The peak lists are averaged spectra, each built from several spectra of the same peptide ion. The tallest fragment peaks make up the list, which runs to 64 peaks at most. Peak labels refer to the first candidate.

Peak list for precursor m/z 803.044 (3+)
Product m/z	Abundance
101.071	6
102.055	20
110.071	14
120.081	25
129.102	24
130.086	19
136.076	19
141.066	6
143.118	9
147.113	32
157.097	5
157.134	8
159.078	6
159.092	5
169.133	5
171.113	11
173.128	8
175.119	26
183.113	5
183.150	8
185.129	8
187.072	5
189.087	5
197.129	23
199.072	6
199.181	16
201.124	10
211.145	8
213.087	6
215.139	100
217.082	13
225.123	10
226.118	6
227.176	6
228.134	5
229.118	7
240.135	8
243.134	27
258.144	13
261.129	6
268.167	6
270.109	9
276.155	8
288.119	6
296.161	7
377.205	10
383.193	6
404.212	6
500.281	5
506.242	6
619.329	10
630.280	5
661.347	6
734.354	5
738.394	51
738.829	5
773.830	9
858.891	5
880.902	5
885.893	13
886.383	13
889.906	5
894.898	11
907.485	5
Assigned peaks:
a1: 102.055
y1-H2O: 129.102
y1-NH3: 130.086
immonium Y: 136.076
y1: 147.113
a2: 215.139
b2-H2O: 225.123
b2: 243.134
y2-H2O: 258.144
int(TAD-H2O): 270.109
y2: 276.155
int(TAD): 288.119
b3-H2O: 296.161
y3: 377.205
b4-H2O: 383.193
y4: 506.242
y5: 619.329
y6: 734.354
Hits:
#1 ELASEVGSLLTYEATADLETEK with a potassium ion in place of a proton (+37.956 Da) (unlocalised) (prob. 90%)
From protein: Uracil phosphoribosyltransferase (upp, P0A8F0)
Residues: 30-51

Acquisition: Sample: Escherichia coli. The technique used to fragment the peptides was HCD.